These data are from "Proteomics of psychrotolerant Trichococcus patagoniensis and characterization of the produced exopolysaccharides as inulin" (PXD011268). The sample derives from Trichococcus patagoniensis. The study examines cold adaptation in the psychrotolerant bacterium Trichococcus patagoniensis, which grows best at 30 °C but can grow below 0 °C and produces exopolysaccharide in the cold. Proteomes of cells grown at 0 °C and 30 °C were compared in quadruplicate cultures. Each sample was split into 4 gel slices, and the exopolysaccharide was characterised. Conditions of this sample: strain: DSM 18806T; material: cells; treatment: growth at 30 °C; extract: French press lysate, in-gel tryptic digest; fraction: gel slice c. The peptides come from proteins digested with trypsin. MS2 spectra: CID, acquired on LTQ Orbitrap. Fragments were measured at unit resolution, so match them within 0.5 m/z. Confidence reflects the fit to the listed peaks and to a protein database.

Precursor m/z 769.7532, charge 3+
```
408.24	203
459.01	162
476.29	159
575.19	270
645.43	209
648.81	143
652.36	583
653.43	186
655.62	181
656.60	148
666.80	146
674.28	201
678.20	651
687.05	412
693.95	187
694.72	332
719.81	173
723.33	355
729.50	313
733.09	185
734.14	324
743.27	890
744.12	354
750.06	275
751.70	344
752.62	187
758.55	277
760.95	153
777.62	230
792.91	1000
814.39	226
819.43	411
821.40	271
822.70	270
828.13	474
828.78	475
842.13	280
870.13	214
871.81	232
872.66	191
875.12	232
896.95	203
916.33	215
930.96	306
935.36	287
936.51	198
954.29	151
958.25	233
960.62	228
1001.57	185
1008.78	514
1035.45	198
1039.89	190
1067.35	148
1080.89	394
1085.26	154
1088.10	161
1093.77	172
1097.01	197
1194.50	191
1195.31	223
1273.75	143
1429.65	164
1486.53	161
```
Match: YQAIINKESPDLIVASYNLR
Estimated probability: 0.90
Modified residues: none | Chemical formula: C104H167N27O32 | Mass error: +4.6 ppm | Intensity explained: 38% | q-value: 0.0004 | Measured neutral mass: 2306.238 Da
Identified fragments:
```
408.24	203 = unknown
459.01	162 = unknown
476.29	159 = b4
575.19	270 = unknown
645.43	209 = unknown
648.81	143 = unknown
652.36	583 = y5
653.43	186 = y5 iso1
655.62	181 = unknown
656.60	148 = unknown
666.80	146 = unknown
674.28	201 = y12^2+
678.20	651 = unknown
687.05	412 = b12^2+
693.95	187 = unknown
694.72	332 = unknown
719.81	173 = unknown
723.33	355 = y6
729.50	313 = unknown
733.09	185 = unknown
734.14	324 = unknown
743.27	890 = b13^2+
744.12	354 = unknown
750.06	275 = unknown
751.70	344 = unknown
752.62	187 = unknown
758.55	277 = unknown
760.95	153 = unknown
777.62	230 = unknown
792.91	1000 = b14^2+
814.39	226 = b7-17
819.43	411 = b15-18^2+
821.40	271 = unknown
822.70	270 = unknown
828.13	474 = unknown
828.78	475 = b15^2+
842.13	280 = unknown
870.13	214 = unknown
871.81	232 = b16^2+
872.66	191 = unknown
875.12	232 = unknown
896.95	203 = unknown
916.33	215 = unknown
930.96	306 = unknown
935.36	287 = y8
936.51	198 = y8 iso1
954.29	151 = unknown
958.25	233 = unknown
960.62	228 = b8
1001.57	185 = b18-18^2+
1008.78	514 = y18^2+
1035.45	198 = unknown
1039.89	190 = unknown
1067.35	148 = b19^2+
1080.89	394 = unknown
1085.26	154 = unknown
1088.10	161 = unknown
1093.77	172 = unknown
1097.01	197 = unknown
1194.50	191 = unknown
1195.31	223 = unknown
1273.75	143 = unknown
1429.65	164 = unknown
1486.53	161 = unknown
```